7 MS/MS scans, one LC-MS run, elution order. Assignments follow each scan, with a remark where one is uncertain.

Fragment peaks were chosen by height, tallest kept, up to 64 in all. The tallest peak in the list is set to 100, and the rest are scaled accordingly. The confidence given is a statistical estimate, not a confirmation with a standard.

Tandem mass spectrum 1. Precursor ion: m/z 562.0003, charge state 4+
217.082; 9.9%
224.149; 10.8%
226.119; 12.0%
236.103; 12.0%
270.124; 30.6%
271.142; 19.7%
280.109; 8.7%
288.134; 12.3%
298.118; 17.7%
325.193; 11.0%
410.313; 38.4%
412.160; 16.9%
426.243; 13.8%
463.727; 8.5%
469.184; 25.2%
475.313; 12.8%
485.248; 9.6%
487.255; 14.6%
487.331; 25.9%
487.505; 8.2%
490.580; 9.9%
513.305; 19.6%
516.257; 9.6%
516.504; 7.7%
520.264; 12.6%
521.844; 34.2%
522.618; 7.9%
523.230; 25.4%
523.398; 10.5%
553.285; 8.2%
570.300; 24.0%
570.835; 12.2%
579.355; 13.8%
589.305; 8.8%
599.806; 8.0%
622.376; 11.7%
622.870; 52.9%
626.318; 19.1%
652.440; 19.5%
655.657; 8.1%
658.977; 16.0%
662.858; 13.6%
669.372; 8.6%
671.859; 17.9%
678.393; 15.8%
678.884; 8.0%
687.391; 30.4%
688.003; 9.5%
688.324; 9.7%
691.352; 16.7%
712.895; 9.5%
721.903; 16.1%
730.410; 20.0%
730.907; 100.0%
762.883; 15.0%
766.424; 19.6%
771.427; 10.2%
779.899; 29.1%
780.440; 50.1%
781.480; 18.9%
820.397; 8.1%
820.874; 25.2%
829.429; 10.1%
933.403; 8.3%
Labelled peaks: 410.31 y3 +PK(+4)R(+6), 523.40 y4 +I, 652.44 y5 +E, 781.48 y6 +E
Candidate sequences:
#1 TAS(ph)ETR(+6)SEGS(ph)EYEEIPK(+4)R(+6) - 0.10
#2 TASETR(+6)S(ph)EGS(ph)EYEEIPK(+4)R(+6) - 0.10
#3 T(ph)ASETR(+6)SEGS(ph)EYEEIPK(+4)R(+6) - 0.05
#4 TAS(ph)ETR(+6)S(ph)EGSEYEEIPK(+4)R(+6) - 0.05
The site of the modification is ambiguous.

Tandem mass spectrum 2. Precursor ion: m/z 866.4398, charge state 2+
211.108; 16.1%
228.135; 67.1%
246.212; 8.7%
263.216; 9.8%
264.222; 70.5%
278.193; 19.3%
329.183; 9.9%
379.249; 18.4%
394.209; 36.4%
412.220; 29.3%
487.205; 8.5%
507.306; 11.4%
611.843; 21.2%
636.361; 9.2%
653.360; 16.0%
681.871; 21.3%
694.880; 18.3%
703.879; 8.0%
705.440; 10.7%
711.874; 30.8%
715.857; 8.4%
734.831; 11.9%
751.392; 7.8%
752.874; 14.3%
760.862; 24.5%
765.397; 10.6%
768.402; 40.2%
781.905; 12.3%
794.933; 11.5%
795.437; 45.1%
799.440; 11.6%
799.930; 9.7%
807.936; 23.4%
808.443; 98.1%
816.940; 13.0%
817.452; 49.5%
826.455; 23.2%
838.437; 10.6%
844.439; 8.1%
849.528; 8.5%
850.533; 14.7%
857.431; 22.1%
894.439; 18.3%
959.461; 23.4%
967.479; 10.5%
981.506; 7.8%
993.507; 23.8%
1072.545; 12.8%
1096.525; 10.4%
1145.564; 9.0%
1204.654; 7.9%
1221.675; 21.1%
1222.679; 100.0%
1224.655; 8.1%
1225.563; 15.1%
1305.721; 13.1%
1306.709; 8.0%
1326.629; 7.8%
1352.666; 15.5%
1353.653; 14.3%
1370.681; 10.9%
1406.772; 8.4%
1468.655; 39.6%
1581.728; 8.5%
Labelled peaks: 264.22 y2 +LK(+4), 379.25 y3 +D, 507.31 y4 +Q, 765.40 y6 +EE, 894.44 y7 +E, 993.51 y8 +V, 1222.68 y10 +PK(+4), 611.84 y10²⁺, 752.87 y12²⁺ +TT(ph), 228.14 b2 +VQ, 329.18 b3 +T, 838.44 b7, 967.48 b8 +E, 1096.53 b9 +E, 1225.56 b10 +E, 1468.66 b12 +QD, 734.83 b12²⁺, 1581.73 b13 +L, 246.21 y2-H2O, 1305.72 y11-H3PO4, 653.36 y11-H3PO4²⁺, 1406.77 y12-H3PO4, 703.88 y12-H3PO4²⁺, 211.11 b2-NH3, 412.22 b4-H3PO4, 1370.68 b12-H3PO4, 817.45 precursor-H3PO4²⁺, 857.43 precursor-H2O²⁺, 487.21 internal VEEE
Candidate sequences:
#1 VQTT(ph)PK(+4)VEEEQDLK(+4) - 0.99
Modified residues: phosphorylation on T4, a SILAC label on K6 and a SILAC label on K14
Precursor mass error: +4.1 ppm
Share of listed intensity explained: 50%
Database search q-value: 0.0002
Source protein: Formin-binding protein 4 (FNBP4, Q8N3X1)
Species: Homo sapiens

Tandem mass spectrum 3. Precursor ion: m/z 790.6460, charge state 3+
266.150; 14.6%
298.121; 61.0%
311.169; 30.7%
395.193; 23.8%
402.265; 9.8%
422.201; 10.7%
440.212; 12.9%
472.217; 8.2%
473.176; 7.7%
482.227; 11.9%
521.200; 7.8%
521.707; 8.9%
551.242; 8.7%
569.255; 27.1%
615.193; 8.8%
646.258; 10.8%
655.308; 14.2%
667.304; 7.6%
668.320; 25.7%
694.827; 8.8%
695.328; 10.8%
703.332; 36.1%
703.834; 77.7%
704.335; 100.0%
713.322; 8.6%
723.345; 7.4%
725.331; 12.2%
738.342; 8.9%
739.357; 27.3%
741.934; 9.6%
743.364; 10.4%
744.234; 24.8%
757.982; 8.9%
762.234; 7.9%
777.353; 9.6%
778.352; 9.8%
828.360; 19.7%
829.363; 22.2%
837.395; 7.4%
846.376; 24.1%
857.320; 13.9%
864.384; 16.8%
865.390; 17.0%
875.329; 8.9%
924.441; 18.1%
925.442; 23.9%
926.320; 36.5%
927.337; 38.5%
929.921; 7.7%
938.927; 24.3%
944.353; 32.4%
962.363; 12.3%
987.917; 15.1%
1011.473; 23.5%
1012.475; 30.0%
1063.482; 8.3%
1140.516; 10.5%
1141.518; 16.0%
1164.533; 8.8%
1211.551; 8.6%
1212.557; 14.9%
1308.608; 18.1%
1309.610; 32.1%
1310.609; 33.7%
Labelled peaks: 723.35 y6, 987.92 y18²⁺, 1063.48 y10-H3PO4, 1164.53 y11-H3PO4, 938.93 y18-H3PO4²⁺, 298.12 b3-H3PO4, 757.98 precursor-H3PO4³⁺
Candidate sequences:
#1 S(ph)PMSTNSSVHTGS(ph)DVEQDAEK(+4) - 0.45
#2 S(ph)PMSTNSSVHT(ph)GSDVEQDAEK(+4) - 0.05
The site of the modification is ambiguous.

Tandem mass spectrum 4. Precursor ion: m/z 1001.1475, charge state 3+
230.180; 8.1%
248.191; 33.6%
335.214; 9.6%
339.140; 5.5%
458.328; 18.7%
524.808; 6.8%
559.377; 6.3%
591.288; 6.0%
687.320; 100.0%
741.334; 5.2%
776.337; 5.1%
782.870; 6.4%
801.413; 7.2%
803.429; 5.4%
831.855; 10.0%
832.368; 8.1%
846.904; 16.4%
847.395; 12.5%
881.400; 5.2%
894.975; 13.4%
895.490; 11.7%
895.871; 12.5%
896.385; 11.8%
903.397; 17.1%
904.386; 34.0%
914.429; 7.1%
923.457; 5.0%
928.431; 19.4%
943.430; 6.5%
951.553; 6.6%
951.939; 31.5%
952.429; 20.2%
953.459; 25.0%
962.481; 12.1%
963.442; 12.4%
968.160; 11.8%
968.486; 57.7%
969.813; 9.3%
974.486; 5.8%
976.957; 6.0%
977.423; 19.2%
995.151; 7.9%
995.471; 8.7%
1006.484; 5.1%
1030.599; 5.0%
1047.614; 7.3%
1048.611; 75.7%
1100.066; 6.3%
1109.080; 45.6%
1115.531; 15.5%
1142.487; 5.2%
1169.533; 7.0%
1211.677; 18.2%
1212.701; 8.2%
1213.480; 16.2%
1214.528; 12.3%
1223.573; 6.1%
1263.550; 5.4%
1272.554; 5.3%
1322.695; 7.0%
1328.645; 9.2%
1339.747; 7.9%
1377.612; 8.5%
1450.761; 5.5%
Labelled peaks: 248.19 y2 +PK(+4), 458.33 y4 +PL, 559.38 y5 +T, 951.55 y9, 1048.61 y10 +P, 524.81 y10²⁺, 1211.68 y11 +Y, 1339.75 y12 +Q, 894.98 y16²⁺, 1109.08 y20²⁺, 1142.49 b8, 1213.48 b9 +A, 831.86 b13²⁺, 895.87 b14²⁺ +Q, 977.42 b15²⁺ +Y, 1272.55 b21²⁺, 1377.61 b23²⁺ +PL, 230.18 y2-H2O, 1030.60 y10-H2O, 1322.70 y12-NH3, 1450.76 y13-NH3, 1100.07 y20-H2O²⁺, 687.32 b5-H3PO4, 1115.53 b9-H3PO4, 782.87 b13-H3PO4²⁺, 846.90 b14-H3PO4²⁺, 928.43 b15-H3PO4²⁺, 976.96 b16-H3PO4²⁺, 1223.57 b21-H3PO4²⁺, 1263.55 b21-H2O²⁺, 1328.65 b23-H3PO4²⁺, 968.49 precursor-H3PO4³⁺, 995.15 precursor-H2O³⁺, 995.47 precursor-NH3³⁺, 591.29 internal PPSHAT, 741.33 internal PSHQQY
Candidate sequences:
#1 YR(+6)EYS(ph)PPYAPSHQQYPPSHATPLPK(+4) - 0.90
Modified residues: a heavy SILAC label on R2, phosphorylation on S5 and a SILAC label on K25
Precursor mass error: +0.1 ppm
Share of listed intensity explained: 66%
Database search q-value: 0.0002
Source protein: Zinc finger CCCH domain-containing protein 4 (ZC3H4, Q9UPT8)
Species: Homo sapiens

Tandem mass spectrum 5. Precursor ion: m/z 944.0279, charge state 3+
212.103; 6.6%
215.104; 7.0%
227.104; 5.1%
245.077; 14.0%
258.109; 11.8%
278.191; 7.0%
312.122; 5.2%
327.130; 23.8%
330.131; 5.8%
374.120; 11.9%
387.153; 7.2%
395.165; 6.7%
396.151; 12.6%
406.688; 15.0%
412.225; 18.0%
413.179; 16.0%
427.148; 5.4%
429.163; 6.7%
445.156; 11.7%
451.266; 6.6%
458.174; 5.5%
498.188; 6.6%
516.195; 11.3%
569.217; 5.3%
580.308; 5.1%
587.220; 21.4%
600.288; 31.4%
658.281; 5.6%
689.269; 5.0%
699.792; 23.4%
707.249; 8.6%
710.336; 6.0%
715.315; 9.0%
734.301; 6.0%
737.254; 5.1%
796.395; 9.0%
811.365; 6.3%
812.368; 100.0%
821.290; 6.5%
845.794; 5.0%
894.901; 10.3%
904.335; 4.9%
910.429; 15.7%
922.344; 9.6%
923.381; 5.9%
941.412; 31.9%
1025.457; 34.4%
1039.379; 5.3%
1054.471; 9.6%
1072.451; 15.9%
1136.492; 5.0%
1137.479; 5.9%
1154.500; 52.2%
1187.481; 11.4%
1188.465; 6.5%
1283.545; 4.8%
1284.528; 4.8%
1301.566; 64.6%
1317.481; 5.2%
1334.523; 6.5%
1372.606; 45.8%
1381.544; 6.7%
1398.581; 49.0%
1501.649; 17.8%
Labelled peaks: 412.23 y4, 600.29 y6 +GM, 715.32 y7 +D, 812.37 y8 +P, 406.69 y8²⁺, 941.41 y9 +E, 1072.45 y10 +M, 1187.48 y11 +D, 1398.58 y13 +PN, 699.79 y13²⁺, 737.25 b6, 1381.54 y13-NH3, 413.18 b4-H3PO4, 1334.52 b12-H3PO4, 327.13 internal PND, 429.16 internal PESD, 458.17 internal PNDM, 707.25 internal PESDYD
Candidate sequences:
#1 QNST(ph)PESDYDNTPNDMEPDGMGSSR(+6) - 0.55
#2 QNS(ph)TPESDYDNTPNDMEPDGMGSSR(+6) - 0.30
The site of the modification is ambiguous.
Source protein: ARF GTPase-activating protein GIT2 (GIT2, Q14161)
Species: Homo sapiens

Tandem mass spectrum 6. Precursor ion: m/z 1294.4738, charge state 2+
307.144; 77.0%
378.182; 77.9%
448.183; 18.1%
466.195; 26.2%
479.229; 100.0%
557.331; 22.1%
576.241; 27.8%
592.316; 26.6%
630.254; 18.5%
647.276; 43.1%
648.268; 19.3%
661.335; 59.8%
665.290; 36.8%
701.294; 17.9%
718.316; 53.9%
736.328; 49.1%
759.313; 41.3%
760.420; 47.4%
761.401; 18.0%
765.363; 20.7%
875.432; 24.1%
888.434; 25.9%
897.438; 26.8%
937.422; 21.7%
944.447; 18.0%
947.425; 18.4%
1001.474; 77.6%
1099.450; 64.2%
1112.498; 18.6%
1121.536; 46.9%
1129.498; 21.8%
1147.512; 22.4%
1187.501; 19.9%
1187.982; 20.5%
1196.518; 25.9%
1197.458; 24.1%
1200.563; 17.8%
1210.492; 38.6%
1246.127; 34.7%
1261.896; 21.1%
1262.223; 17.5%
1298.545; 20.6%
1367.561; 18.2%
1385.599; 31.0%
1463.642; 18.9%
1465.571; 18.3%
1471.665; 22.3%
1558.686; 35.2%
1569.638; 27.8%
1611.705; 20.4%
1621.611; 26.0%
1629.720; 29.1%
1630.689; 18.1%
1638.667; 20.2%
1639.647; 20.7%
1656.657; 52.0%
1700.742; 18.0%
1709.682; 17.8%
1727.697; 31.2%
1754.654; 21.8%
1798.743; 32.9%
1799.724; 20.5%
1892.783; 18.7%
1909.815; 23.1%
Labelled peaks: 307.14 y2 +C(cam)K, 378.18 y3 +A, 479.23 y4 +T, 592.32 y5 +L, 759.31 y6 +S(ph), 466.20 b5, 665.29 b7 +QA, 736.33 b8 +A, 661.34 y6-H3PO4, 875.43 y8-H3PO4, 1099.45 y10-H3PO4, 1298.55 y12-H3PO4, 448.18 b5-H2O, 576.24 b6-H2O, 647.28 b7-H2O, 648.27 b7-NH3, 718.32 b8-H2O
Candidate sequences:
#1 GGSYTQAASS(ph)DSAQGS(ph)DVS(ph)LTAC(cam)K - 0.55
#2 GGSYTQAAS(ph)SDSAQGS(ph)DVS(ph)LTAC(cam)K - 0.35
#3 GGSYTQAASSDS(ph)AQGS(ph)DVS(ph)LTAC(cam)K - 0.10
The site of the modification is ambiguous.
Source protein: HLA class I histocompatibility antigen, A alpha chain (HLA-A, P04439)
Species: Homo sapiens

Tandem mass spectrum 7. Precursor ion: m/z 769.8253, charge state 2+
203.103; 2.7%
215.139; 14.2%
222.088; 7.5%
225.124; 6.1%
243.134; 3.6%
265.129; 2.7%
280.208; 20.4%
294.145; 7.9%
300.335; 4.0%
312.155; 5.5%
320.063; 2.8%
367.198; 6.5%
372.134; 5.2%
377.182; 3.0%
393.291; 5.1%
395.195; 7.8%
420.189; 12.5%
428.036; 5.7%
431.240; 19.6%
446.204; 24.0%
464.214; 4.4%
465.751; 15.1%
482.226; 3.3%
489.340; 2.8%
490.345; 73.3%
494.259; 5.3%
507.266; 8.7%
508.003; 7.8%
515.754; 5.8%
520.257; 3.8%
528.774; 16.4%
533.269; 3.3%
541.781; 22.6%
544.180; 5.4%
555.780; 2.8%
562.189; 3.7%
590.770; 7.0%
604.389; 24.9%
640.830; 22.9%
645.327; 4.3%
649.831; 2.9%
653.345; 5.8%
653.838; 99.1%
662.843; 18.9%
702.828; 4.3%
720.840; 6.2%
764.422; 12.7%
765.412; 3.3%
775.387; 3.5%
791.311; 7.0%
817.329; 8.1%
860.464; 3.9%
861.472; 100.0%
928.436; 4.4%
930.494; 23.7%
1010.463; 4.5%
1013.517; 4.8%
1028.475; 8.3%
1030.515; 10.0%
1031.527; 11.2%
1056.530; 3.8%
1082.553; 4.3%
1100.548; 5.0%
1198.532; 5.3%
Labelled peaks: 280.21 y2 +VR(+6), 393.29 y3 +I, 490.35 y4 +P, 604.39 y5 +N, 764.42 y6 +C(cam), 861.47 y7 +P, 431.24 y7²⁺, 1028.48 y8 +S(ph), 243.13 b2 +EL, 930.49 y8-H3PO4, 1010.46 y8-H2O, 465.75 y8-H3PO4²⁺, 1198.53 y10-H3PO4, 225.12 b2-H2O, 312.16 b3-H3PO4, 215.14 a2, 720.84 precursor-H3PO4²⁺, 372.13 internal PC(cam)N
Candidate sequences:
#1 ELS(ph)TS(ph)PC(cam)NPIVR(+6) - 0.98
Modified residues: phosphorylation on S3, phosphorylation on S5, carbamidomethylation on C7 and a heavy SILAC label on R12
Precursor mass error: +1.0 ppm
Share of listed intensity explained: 46%
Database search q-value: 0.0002
Source protein: Zinc finger protein 106 (ZNF106, Q9H2Y7)
Species: Homo sapiens

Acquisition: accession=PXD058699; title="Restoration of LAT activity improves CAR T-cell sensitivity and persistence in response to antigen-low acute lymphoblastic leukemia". Species of origin: Homo sapiens. Experimental condition: strain: Jurkat (CD22BBz CAR clone) co-incubated with NALM6; material: cells; time: 15 min co-incubation; extract: phosphopeptides (TiO2 and Fe-NTA enrichment); fraction: high pH fraction 6. Enzyme used for proteolysis: trypsin. Acquired on Q Exactive HF-X with HCD.